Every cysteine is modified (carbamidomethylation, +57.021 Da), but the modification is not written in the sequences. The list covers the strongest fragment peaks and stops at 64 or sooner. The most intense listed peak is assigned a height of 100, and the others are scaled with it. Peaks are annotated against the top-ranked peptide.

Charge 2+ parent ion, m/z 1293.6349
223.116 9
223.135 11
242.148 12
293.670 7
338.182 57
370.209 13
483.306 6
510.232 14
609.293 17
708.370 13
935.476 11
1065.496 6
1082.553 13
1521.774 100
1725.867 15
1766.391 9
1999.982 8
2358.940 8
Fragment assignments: 338.18: y2, 510.23: y4, 609.29: y5, 708.37: y6, 1082.55: y9, 1521.77: y13, 1725.87: y15, 242.15: b2, 370.21: b3, 1065.50: b10
Matches:
1. LQQAFSDAGFPENVFQVVVGDYR | 0.90
Molecular formula: C118H172N30O36; Bond coverage: 9 of 22; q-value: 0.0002; Protein's organism: Nitrososphaera viennensis; Precursor neutral mass: 2585.255 Da

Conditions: Sample source (organism): Nitrososphaera viennensis EN76. Sample conditions: strain: EN76; material: cells; treatment: copper limitation (TETA chelator); time: 13 days; extract: TRIzol protein extract. Cleaved with trypsin. Source instrument: Q Exactive Plus. Multiply charged fragments may be listed at their singly charged m/z, since the data were charge-deconvoluted.